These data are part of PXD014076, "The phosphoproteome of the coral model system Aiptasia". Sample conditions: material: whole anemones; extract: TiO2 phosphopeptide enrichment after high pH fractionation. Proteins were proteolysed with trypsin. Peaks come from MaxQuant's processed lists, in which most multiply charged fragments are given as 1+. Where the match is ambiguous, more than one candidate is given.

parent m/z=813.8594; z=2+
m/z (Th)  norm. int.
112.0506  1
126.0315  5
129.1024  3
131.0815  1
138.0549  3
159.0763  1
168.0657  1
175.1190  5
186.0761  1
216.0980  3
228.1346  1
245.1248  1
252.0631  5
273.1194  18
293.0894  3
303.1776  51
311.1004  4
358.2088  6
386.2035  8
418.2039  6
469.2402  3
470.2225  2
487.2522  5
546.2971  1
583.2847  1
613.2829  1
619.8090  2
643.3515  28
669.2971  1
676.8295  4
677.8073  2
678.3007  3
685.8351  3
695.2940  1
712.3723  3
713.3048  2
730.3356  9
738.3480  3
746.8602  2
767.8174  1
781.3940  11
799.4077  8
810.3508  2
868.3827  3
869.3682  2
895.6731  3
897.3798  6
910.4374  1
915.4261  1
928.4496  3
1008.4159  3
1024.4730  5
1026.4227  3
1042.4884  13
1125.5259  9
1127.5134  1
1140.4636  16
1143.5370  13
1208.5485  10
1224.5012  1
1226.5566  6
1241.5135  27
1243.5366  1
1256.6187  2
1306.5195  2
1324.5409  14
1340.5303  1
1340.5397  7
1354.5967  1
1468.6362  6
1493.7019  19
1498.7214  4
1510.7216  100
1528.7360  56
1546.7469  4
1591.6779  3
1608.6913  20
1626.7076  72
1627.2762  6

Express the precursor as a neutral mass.
1625.704 Da; that is (m/z − 1.00728) times 2.

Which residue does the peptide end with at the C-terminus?
The residue is arginine (R).

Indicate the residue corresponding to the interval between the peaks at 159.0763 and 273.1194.
With a residue mass of 114.0429, asparagine (N) matches the gap of 114.0431.

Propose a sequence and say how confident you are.
SANLTNESS[+79.9663]PKDQR (99%)

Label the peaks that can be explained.
1626.7076 p, 303.1776 y2, 643.3515 y5, 1241.5135 y10, 273.1194 b3, 1140.4636 y9, 1324.5409 b12, 1042.4884 y9-H3PO4, 1143.5370 y10-H3PO4, 730.3356 b7, 799.4077 y7-H3PO4, 386.2035 b4, 1468.6362 y12, 358.2088 a4, 897.3798 y7, 1226.5566 b12-H3PO4, 418.2039 y3, 175.1190 y1, 487.2522 b5, 216.0980 int TN, 928.4496 y8-H3PO4, 712.3723 y6-H3PO4, 469.2402 b5-H2O, 685.8351 y12-H3PO4^2, 1026.4227 y8, 1008.4159 y8-H2O, 677.8073 y11^2, 470.2225 b5-NH3, 810.3508 y6, 1306.5195 b12-H2O, 713.3048 b7-NH3, 1256.6187 y11-H3PO4, 245.1248 a3, 228.1346 int NL, 159.0763 b2, 131.0815 a2, 583.2847 b6-H2O, 546.2971 y4, 1354.5967 y11

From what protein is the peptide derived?
PDZ domain-containing protein (A0A913YCV7), residues 8 to 21.

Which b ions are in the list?
b2, b3, b4, b5, b7 and b12.

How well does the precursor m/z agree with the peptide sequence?
The computed m/z is 813.8596; the error is therefore -0.2 ppm.